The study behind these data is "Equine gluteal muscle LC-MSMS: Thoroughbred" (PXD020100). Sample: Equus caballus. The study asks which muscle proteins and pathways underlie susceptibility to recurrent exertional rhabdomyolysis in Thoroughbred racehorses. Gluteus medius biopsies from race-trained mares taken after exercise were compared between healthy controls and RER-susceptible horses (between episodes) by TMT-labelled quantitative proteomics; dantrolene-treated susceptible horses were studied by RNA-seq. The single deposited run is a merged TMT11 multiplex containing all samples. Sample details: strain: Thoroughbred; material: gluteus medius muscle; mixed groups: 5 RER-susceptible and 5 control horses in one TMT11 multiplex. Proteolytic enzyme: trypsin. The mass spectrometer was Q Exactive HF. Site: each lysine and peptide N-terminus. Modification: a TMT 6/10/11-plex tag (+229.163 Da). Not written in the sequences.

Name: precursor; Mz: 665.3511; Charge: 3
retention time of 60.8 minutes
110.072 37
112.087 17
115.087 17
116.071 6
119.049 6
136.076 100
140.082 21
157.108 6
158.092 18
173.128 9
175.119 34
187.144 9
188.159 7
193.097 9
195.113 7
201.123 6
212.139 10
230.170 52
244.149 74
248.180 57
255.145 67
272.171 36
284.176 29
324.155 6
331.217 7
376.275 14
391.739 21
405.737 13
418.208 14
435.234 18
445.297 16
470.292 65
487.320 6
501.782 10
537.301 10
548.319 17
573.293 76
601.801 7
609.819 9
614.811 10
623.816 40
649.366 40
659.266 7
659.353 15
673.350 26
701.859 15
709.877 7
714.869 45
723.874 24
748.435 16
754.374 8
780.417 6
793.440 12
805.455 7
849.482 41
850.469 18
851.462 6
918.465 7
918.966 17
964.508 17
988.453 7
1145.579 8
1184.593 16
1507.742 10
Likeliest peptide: TRPPEGYDTVTLYPR
Conf.: firm, 99%
PTMs: only the fixed ones
Theoretical neutral mass: 1993.0472 Da
Mass error: -7.9 ppm
Explained intensity: 70%
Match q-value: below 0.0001
Protein: PDZ and LIM domain protein 3 (PDLIM3, A0A3Q2I6V4)
Taxon: Equus caballus
Measured neutral mass: 1993.031 Da
Order not shown by the fragments: P3-E5, G6-Y7
Peaks accounted for:
R-NH3 immonium: 112.087
Y immonium: 136.076
y1-H2O+: 157.108
y1-NH3+: 158.092
int TV-CO: 173.128
y1+: 175.119
int PP: 195.113
int TV: 201.123
whole tag: 230.170
y2-NH3+: 255.145
y2+: 272.171
b3-NH3++: 284.176
int PPE: 324.155
b1+: 331.217
b5++: 405.737
y3-NH3+: 418.208
y3+: 435.234
b2-NH3+: 470.292
b2+: 487.320
y4+: 548.319
b8++: 573.293
b9-H2O++: 614.811
b9++: 623.816
y5+: 649.366
int PPEGYD: 659.266
p-H2O+++: 659.353
b10++: 673.350
b11-H2O++: 714.869
b11++: 723.874
y6+: 748.435
y13++: 754.374
b12++: 780.417
b5-NH3+: 793.440
y7+: 849.482
b6-NH3+: 850.469
y8+: 964.508
b8+: 1145.579
y10+: 1184.593
y13+: 1507.742